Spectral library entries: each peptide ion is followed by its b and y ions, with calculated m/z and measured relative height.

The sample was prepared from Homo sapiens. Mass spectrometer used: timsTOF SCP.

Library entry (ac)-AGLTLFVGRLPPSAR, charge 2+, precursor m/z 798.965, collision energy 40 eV
<peak mz="284.160" i="100"/> "b3",<peak mz="430.241" i="51"/> "y4",<peak mz="527.294" i="42"/> "y5",<peak mz="640.378" i="68"/> "y6",<peak mz="957.552" i="88"/> "b9",<peak mz="1070.636" i="73"/> "b10"

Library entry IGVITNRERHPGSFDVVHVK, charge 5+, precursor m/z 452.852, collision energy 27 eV
<peak mz="246.181" i="31"/> "y2",<peak mz="291.192" i="44"/> "y5++",<peak mz="383.240" i="51"/> "y3",<peak mz="422.240" i="77"/> "y7++",<peak mz="482.309" i="100"/> "y4",<peak mz="520.304" i="13"/> "b9++",
<peak mz="542.793" i="98"/> "y10++",<peak mz="581.377" i="47"/> "y5",<peak mz="696.404" i="47"/> "y6",<peak mz="831.945" i="51"/> "y14++",<peak mz="840.434" i="69"/> "b15++",<peak mz="930.504" i="42"/> "y8",
<peak mz="939.490" i="17"/> "y16++",<peak mz="987.526" i="25"/> "y9"

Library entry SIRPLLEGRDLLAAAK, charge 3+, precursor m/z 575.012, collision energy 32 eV
<peak mz="218.150" i="43"/> "y2",<peak mz="289.187" i="28"/> "y3",<peak mz="357.224" i="37"/> "b3",<peak mz="473.308" i="28"/> "y5",<peak mz="567.361" i="24"/> "b5",<peak mz="569.322" i="62"/> "b10++",
<peak mz="625.864" i="33"/> "b11++",<peak mz="680.445" i="14"/> "b6",<peak mz="682.406" i="47"/> "b12++",<peak mz="683.906" i="32"/> "y13++",<peak mz="701.419" i="27"/> "y7",<peak mz="717.925" i="26"/> "b13++",
<peak mz="753.444" i="41"/> "b14++",<peak mz="788.962" i="100"/> "b15++",<peak mz="809.488" i="19"/> "b7",<peak mz="1363.806" i="3"/> "b12"